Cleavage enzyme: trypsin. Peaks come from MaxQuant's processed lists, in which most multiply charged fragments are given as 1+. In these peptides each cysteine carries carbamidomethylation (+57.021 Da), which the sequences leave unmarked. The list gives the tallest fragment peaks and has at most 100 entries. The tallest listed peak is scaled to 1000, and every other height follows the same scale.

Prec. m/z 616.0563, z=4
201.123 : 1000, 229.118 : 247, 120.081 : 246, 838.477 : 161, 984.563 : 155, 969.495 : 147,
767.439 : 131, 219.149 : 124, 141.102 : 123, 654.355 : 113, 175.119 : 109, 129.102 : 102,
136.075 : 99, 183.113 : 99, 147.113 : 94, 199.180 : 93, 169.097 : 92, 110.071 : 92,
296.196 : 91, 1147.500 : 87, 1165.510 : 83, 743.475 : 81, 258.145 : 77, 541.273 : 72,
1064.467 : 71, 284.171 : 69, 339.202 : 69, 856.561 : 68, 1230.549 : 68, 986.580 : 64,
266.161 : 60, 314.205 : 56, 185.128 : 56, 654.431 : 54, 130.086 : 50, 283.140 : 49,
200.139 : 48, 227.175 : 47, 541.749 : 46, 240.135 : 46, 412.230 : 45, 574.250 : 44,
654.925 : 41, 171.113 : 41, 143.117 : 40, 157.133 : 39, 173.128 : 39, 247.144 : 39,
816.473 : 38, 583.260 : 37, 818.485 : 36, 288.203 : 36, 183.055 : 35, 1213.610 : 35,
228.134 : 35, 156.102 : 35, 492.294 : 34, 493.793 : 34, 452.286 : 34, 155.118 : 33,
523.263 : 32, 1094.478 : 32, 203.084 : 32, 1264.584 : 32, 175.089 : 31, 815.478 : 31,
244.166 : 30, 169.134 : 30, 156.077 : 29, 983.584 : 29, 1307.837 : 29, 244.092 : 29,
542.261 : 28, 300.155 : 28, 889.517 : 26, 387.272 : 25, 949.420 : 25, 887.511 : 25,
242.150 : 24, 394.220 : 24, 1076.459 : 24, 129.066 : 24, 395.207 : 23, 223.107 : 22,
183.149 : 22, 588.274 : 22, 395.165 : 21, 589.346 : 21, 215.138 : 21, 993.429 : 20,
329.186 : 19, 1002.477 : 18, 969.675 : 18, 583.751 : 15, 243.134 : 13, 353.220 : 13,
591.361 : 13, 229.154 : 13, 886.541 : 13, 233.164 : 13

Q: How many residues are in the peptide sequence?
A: Residues: 23.

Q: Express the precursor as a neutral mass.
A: 2460.196 Da, the result of (m/z minus 1.00728) times 4.

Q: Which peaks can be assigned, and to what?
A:
| m/z | ion |
|---|---|
| 110.071 | immonium H |
| 129.102 | y1-H2O+ |
| 130.086 | y1-NH3+ |
| 147.113 | y1+ |
| 201.123 | a2+ |
| 229.118 | b2+ |
| 242.150 | internal-LAG |
| 244.092 | internal-AGD |
| 266.161 | y2-H2O+ |
| 284.171 | y2+ |
| 300.155 | b3+ |
| 394.220 | y3-H2O+ |
| 395.165 | internal-EQH |
| 395.207 | y3-NH3+ |
| 412.230 | y3+ |
| 523.263 | y4-H2O+ |
| 541.273 | y4+ |
| 654.355 | y5+ |
| 767.439 | y6+ |
| 838.477 | y7+ |
| 1064.467 | b11+ |

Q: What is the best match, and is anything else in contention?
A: DLAGDSPVHGDLDTVMALIEQHK
Assignment confidence: 0.99

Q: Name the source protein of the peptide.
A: Uncharacterized protein LOC118277469 isoform X1 (LOC118277469, A0A9R0EX24, Spodoptera frugiperda), residues 8434 to 8456 (other genes whose proteins hold it: 1).

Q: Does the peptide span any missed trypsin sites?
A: Missed cleavages: none.

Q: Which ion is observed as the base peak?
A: m/z 201.123 = a2+; the first 2 residues (DL), charge 1+, minus CO.